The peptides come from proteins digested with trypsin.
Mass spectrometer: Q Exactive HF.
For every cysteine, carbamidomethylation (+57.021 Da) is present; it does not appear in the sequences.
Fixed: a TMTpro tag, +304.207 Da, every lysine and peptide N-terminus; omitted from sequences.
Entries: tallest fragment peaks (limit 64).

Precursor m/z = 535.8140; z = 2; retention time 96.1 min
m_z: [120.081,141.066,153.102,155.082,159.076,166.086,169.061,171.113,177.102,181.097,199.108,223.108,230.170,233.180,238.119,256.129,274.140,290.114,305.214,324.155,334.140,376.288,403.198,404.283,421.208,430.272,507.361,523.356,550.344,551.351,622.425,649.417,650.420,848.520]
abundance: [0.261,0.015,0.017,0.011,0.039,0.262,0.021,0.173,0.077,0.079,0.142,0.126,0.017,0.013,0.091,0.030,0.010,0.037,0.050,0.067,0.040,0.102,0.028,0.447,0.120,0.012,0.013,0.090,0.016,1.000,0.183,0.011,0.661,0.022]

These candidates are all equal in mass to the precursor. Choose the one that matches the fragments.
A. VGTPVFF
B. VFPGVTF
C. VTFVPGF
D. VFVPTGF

Select D (VFVPTGF). Series b and y, matched ions: 2 for A, 3 for B, 4 for C and 8 for D.

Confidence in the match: firm, 99%
Peak assignments:
- immonium F, 120.08
- TG-H2O internal, 141.07
- TG internal, 159.08
- y1, 166.09
- PT-CO internal, 171.11
- PT-H2O internal, 181.10
- PT internal, 199.11
- y2, 223.11
- PTG-H2O internal, 238.12
- PTG internal, 256.13
- tag ion, 305.21
- y3, 324.16
- a1, 376.29
- y4-H2O, 403.20
- b1, 404.28
- y4, 421.21
- a2, 523.36
- b2, 551.35
- a3, 622.43
- b3, 650.42
- b5, 848.52